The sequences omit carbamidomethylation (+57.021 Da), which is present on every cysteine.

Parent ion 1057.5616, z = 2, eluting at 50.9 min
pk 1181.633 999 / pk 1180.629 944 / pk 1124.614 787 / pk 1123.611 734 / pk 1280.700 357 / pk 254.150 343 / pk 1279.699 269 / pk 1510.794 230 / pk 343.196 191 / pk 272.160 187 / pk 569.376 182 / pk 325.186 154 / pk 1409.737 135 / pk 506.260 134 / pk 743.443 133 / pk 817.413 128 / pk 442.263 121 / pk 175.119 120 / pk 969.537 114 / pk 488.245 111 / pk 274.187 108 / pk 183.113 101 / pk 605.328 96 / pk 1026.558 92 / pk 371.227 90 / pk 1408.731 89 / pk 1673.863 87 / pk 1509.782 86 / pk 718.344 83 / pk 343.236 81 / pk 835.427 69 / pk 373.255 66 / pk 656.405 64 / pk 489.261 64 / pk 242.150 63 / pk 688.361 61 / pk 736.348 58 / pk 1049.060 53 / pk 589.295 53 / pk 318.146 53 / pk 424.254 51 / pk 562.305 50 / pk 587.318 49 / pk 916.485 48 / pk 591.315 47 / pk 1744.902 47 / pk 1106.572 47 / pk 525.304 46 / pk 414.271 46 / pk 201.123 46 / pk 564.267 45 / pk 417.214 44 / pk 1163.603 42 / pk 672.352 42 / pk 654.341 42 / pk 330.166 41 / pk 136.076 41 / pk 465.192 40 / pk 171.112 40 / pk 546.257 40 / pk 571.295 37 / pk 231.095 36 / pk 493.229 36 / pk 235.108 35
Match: VTAVAYTEVGPGPESSPVVVR
Confidence: 99%
Theoretical neutral mass: 2113.1055 Da | Share of listed intensity explained: 84% | Bond coverage: 17 of 20 | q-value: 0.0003 | Residues whose order the peaks leave open: V1-T2, P13-E14, P17-V18
Fragment matches:
1181.633  y12 isotope
1180.629  y12
1124.614  y11 isotope
1123.611  y11
1280.700  y13 isotope
254.150  b3-H2O
1279.699  y13
343.196  internal TAVA
272.160  b3
569.376  y5
1409.737  y14 isotope
743.443  y7
817.413  b8-H2O
442.263  b5
175.119  y1
969.537  y9
274.187  y2
183.113  b2-H2O
605.328  b6
1026.558  y10
371.227  b4
1408.731  y14
1509.782  y15
343.236  a4
835.427  b8
373.255  y3
656.405  y6
242.150  internal AVA
688.361  b7-H2O
1049.060  parent-NH3^2+
424.254  b5-H2O
562.305  y11^2+
587.318  b6-H2O
916.485  b9-H2O
1106.572  y11-NH3
414.271  a5
201.123  b2
1163.603  y12-NH3
330.166  internal TEV
136.076  Y immonium
171.112  internal AV
231.095  internal TE
493.229  internal YTEV
235.108  internal AY

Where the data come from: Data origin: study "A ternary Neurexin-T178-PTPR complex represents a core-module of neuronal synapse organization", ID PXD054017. Species listed for the study: Mus musculus and Rattus norvegicus. The proteins had been digested by trypsin.